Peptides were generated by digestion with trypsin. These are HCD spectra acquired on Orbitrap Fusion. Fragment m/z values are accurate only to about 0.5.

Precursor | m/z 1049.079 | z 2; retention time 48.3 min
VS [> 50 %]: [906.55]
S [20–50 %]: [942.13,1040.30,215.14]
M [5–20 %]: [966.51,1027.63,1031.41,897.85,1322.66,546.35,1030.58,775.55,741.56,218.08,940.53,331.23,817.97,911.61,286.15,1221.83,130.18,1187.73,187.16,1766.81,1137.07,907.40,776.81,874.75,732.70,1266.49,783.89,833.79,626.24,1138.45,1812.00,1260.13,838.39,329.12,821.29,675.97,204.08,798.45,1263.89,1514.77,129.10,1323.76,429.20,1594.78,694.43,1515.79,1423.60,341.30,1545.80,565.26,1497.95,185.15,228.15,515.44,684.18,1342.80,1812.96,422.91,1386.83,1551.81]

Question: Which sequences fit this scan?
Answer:
  TLAPSIATRPQWTQTNLAK [99%]

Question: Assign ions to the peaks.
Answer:
906.55 y16²⁺
942.13 y17²⁺
1040.30 parent-H2O²⁺
215.14 b2
1322.66 b12
546.35 y5
775.55 y7
218.08 y2
940.53 b17²⁺
331.23 y3
911.61 b9
286.15 b3
130.18 y1-NH3
187.16 a2
1766.81 b16
626.24 a7
1812.00 y16
1514.77 y13
129.10 y1-H2O
1323.76 b12 isotope
1515.79 y13 isotope
1423.60 b13
565.26 b6-H2O
1497.95 y13-NH3
1342.80 y11
1812.96 y16 isotope
1551.81 b14